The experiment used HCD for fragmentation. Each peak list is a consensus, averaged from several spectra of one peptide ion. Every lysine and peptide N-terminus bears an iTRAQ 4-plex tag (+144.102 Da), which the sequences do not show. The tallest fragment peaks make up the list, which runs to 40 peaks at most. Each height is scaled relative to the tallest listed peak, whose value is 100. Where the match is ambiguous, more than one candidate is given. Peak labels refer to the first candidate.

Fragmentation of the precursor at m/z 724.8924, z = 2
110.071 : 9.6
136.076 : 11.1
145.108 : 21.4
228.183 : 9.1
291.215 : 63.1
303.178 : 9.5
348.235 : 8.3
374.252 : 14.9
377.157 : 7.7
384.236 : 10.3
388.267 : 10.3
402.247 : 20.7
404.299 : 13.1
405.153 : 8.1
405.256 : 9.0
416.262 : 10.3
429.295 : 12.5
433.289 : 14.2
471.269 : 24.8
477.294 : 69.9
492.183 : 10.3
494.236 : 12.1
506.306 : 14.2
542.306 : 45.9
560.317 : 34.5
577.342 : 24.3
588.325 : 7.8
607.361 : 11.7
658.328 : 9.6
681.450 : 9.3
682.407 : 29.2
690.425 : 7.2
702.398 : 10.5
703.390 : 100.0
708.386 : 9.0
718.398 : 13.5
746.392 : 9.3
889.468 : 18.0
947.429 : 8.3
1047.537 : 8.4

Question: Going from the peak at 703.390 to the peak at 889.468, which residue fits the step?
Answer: Peak-to-peak difference 186.078; matches tryptophan (W), residue mass 186.079.

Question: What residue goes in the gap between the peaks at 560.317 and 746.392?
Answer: It works out to 186.075, which fits tryptophan (W) (residue mass 186.079).

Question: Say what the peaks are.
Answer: 145.108 is whole tag, 291.215 is y1, 303.178 is b2, 374.252 is a3, 384.236 is b3-H2O, 402.247 is b3, 471.269 is b4-H2O, 477.294 is y2, 542.306 is b5-H2O, 560.317 is b5, 588.325 is y3-H2O, 703.390 is y4, 718.398 is a6, 746.392 is b6, 889.468 is y5, 1047.537 is y7

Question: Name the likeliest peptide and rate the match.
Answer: ASVSAWPEWK
Certainty: almost certain

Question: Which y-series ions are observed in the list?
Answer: y1, y2, y4, y5 and y7.

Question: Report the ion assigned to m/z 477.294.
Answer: The ion at m/z 477.294 is y2, corresponding to the last 2 residues (WK), charge 1+.

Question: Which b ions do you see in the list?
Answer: b2, b3, b5 and b6.